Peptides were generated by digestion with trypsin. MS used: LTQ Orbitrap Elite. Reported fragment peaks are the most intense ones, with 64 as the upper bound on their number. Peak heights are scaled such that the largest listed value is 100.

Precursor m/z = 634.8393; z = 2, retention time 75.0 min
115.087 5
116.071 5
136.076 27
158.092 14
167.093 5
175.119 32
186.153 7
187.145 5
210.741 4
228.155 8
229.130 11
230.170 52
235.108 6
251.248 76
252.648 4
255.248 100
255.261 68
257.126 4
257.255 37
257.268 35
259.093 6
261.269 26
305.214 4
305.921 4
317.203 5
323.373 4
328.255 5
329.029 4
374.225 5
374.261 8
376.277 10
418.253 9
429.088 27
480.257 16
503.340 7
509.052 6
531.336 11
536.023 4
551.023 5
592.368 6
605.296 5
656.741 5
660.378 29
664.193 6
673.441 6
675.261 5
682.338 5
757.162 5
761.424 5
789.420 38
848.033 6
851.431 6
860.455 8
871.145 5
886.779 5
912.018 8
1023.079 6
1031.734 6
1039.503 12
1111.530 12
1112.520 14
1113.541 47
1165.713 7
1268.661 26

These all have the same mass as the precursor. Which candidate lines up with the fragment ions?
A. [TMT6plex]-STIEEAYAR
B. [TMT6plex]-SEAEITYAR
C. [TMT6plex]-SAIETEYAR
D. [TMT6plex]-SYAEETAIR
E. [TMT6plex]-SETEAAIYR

Selected: A, [TMT6plex]-STIEEAYAR. b and y ions matched in the spectrum: 9 for A, 3 for B, 3 for C, 4 for D and 2 for E.

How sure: secure
Labelled peaks:
175.119,y1+ +R
480.257,y4+ +AYA
851.431,y7+ +IEE
317.203,b1+ +[TMT6plex]-S
418.253,b2+ +T
531.336,b3+ +I
660.378,b4+ +E
789.420,b5+ +E
860.455,b6+ +A
158.092,y1-NH3+
229.130,y2-NH3+
503.340,a3+
761.424,a5+
136.076,imm(Y)
230.170,cleaved tag